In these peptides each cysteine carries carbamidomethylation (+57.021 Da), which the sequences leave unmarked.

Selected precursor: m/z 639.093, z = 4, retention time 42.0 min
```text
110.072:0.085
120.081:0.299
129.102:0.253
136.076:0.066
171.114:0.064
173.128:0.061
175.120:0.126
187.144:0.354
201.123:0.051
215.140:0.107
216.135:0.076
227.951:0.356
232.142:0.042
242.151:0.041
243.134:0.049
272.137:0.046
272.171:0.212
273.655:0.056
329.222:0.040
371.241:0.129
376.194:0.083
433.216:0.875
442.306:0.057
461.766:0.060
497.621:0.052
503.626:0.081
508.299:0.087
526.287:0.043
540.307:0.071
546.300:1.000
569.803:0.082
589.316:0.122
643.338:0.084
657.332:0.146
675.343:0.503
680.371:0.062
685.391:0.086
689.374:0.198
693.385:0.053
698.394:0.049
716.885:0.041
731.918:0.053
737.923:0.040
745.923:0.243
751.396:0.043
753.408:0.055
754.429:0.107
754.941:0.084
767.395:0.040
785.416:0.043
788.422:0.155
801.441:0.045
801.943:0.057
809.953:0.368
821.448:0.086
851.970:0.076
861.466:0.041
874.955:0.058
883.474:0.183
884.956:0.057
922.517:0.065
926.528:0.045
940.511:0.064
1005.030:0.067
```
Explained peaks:
mz,ion
175.120,y1+ +R
376.194,y3+ +SN
433.216,y4+ +G
546.300,y5+ +L
273.655,y5++
675.343,y6+ +E
788.422,y7+ +L
201.123,b2+ +IS
329.222,b3+ +K
442.306,b4+ +I
685.391,b6+ +EN
689.374,b12++
745.923,b13++ +L
497.621,b13+++
809.953,b14++ +Q
540.307,b14+++
883.474,b15++ +M[+15.9949]
589.316,b15+++
272.137,y2-NH3+
657.332,y6-H2O+
680.371,b12-H2O++
801.441,b14-NH3++
874.955,b15-NH3++
173.128,a2+
171.114,internal LG
215.140,internal IE-CO
216.135,internal SK
242.151,internal QL
243.134,internal IE
110.072,imm H
801.943,b14-NH3++ isotope
Assignment: ISKIENLSNLHQLQM[+15.9949]LELGSNR
Conf.: very strong, 99%
Chemical formula: C108H185N33O36S; Protein match: Protein phosphatase 1 regulatory subunit 7 (Ppp1r7, G5C3R5); Species: Heterocephalus glaber

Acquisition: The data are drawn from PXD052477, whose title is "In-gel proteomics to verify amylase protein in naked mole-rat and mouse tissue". Organisms in this study: Mus musculus and Heterocephalus glaber. Experimental condition: extract: in-gel tryptic digest. Digestion protease: trypsin. For these measurements the instrument was Orbitrap Exploris 480 and fragmentation was done by HCD.